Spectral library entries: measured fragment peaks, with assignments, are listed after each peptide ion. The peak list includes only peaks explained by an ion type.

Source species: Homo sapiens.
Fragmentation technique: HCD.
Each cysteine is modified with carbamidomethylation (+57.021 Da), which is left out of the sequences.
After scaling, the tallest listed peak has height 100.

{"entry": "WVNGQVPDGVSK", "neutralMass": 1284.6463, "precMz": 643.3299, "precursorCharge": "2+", "m_z": [101.071, 129.102, 130.086, 147.113, 158.092, 159.091, 172.071, 186.087, 213.087, 216.134, 234.145, 258.160, 270.108, 286.155, 300.130, 369.176, 383.171, 390.234, 399.198, 456.207, 457.217, 568.251, 584.302, 585.274, 602.313, 634.815, 667.319, 684.346, 701.381, 829.437, 886.462, 983.477, 1000.504, 1099.575], "RelativeIntensity": [6, 9, 5, 10, 3, 50, 2, 6, 3, 4, 17, 100, 2, 25, 16, 8, 4, 19, 9, 4, 4, 5, 6, 2, 98, 4, 5, 4, 24, 2, 23, 12, 67, 14], "assignment": ["imm Q", "y1-H2O", "y1-NH3", "y1", "int GQ-CO", "imm W", "int NG", "int GQ", "int PD", "y2-H2O", "y2", "a2", "int PDG", "b2", "int NGQ", "int VPDG", "b3-NH3", "y4", "int VNGQ", "int PDGVS", "b4", "b5-NH3", "y6-H2O", "b5", "y6", "precursor-NH3(2+)", "b6-NH3", "b6", "y7", "y8", "y9", "y10-NH3", "y10", "y11"]}
Posterior probability: 0.99

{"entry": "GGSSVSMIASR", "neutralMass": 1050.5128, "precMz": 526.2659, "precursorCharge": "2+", "m_z": [115.051, 145.061, 157.061, 158.093, 159.113, 169.098, 174.087, 175.072, 175.120, 184.072, 187.108, 202.083, 219.081, 245.125, 262.152, 271.104, 289.115, 316.163, 324.168, 332.163, 333.189, 360.189, 370.173, 388.184, 403.202, 416.723, 446.274, 460.240, 517.263, 577.315, 646.337, 664.347, 745.410, 763.416, 850.448, 937.481], "RelativeIntensity": [2, 1, 4, 1, 4, 2, 2, 2, 4, 4, 2, 4, 2, 2, 5, 13, 3, 2, 4, 2, 13, 4, 7, 2, 1, 2, 15, 1, 1, 18, 2, 100, 1, 21, 11, 2], "assignment": ["b2", "int GS", "int SS-H2O", "y1-NH3", "int SV-CO", "int SV-H2O", "a3", "int SS", "y1", "b3-H2O", "int SV", "b3", "int SM", "y2-NH3", "y2", "b4-H2O", "b4", "y3-NH3", "y6-NH3(2+)", "int SMI", "y3", "a5", "b5-H2O", "b5", "int SMIA", "y8-H2O(2+)", "y4", "y9-H2O(2+)", "precursor-H2O(2+)", "y5", "y6-H2O", "y6", "y7-H2O", "y7", "y8", "y9"]}
Posterior probability: 0.99